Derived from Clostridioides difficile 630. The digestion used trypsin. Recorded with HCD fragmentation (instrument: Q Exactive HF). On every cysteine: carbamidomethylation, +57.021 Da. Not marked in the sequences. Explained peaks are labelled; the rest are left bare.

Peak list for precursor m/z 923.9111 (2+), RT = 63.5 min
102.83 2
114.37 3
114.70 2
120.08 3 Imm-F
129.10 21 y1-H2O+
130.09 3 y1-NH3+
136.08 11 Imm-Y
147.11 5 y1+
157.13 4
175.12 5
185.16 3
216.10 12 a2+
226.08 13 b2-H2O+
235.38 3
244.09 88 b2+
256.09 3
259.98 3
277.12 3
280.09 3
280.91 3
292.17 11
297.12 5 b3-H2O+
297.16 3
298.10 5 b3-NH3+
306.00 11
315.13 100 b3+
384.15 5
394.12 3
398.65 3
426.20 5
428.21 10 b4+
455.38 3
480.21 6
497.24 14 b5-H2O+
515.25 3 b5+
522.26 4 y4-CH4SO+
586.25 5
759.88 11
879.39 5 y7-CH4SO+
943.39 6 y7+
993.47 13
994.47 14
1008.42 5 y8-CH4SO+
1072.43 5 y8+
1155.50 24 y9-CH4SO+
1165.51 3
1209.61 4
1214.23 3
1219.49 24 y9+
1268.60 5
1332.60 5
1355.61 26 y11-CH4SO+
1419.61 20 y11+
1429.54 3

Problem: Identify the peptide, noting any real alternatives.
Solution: {"NEAISIFENNEM[Oxidation]YEK": "high"}

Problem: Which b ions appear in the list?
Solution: b2, b3, b4 and b5.

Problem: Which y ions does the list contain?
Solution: y1, y7, y8, y9 and y11.